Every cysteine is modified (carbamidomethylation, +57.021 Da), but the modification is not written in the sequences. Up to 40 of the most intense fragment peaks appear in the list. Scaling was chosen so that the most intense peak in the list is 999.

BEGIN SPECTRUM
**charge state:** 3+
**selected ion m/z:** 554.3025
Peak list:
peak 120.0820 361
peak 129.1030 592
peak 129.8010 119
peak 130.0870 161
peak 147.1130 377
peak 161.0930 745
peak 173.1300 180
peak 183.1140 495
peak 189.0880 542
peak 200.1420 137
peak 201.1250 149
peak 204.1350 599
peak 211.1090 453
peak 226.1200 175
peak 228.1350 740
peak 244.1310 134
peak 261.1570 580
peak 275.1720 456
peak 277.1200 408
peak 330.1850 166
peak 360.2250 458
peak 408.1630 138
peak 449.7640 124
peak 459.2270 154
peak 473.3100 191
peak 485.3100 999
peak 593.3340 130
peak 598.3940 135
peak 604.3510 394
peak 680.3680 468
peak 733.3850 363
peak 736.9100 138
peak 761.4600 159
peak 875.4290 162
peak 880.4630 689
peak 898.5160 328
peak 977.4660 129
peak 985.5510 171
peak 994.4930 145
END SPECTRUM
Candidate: TSLSSSLSHYLPLAGK
Estimated confidence: almost certain, 99%
Modifications: none; Calculated mass: 1659.8832 Da; Precursor error: +1.5 ppm
Peak assignments:
y1-H2O+	129.10
y1-NH3+	130.09
y1+	147.11
a2+	161.09
internal SL-CO	173.13
internal SL-H2O	183.11
b2+	189.09
internal SL	201.13
y2+	204.14
y3+	275.17
y8++	449.76
y5+	485.31
y11++	593.33
y6+	598.39
y13++	680.37
y14++	736.91
y7+	761.46
y8+	898.52
y9+	985.55

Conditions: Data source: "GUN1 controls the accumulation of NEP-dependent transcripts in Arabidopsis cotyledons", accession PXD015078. The sample was obtained from Arabidopsis thaliana. Sample conditions: strain: Col-0; genotype: wild type; material: seedlings (cotyledons); treatment: lincomycin; time: 6 days after sowing; extract: soluble protein fraction. Proteolysis: trypsin. Instrument for these spectra: Q Exactive.